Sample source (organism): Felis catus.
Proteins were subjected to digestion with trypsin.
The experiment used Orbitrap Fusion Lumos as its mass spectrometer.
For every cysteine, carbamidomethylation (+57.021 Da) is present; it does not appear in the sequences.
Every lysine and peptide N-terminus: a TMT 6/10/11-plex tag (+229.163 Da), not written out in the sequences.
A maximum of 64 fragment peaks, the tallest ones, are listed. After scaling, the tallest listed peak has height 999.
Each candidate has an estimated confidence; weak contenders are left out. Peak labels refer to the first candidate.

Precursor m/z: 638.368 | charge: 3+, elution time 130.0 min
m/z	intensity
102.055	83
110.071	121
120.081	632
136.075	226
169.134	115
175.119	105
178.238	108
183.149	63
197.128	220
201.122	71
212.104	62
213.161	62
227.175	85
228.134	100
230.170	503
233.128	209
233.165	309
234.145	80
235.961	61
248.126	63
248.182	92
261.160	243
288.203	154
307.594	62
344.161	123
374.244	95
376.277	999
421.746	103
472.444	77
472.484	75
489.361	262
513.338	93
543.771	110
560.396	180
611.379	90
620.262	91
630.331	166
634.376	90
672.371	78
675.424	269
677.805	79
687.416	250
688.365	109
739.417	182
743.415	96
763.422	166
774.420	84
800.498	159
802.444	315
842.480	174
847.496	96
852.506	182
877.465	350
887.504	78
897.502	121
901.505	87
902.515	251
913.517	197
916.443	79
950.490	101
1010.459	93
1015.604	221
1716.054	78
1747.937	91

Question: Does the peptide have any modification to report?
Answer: Nope.

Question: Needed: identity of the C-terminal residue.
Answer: The residue is lysine (K).

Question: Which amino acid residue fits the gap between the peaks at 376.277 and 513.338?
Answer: The gap amounts to 137.061; the matching residue is histidine (H) at residue mass 137.059.

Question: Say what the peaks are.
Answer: y1 = 376.277; y2 = 513.338; y4 = 774.420; y5 = 887.504; b4 = 630.331; b5 = 743.415; b6 = 842.480; b7 = 913.517; immonium E = 102.055; immonium H = 110.071; intact tag = 230.170

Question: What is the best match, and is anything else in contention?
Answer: EGVDLVAILCTHK
ID confidence: 99%

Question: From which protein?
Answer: Metallo-beta-lactamase domain-containing protein (PNKD, A0ABI7Z1C3), residues 161 to 173.

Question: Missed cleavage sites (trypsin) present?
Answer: Missed cleavages: none.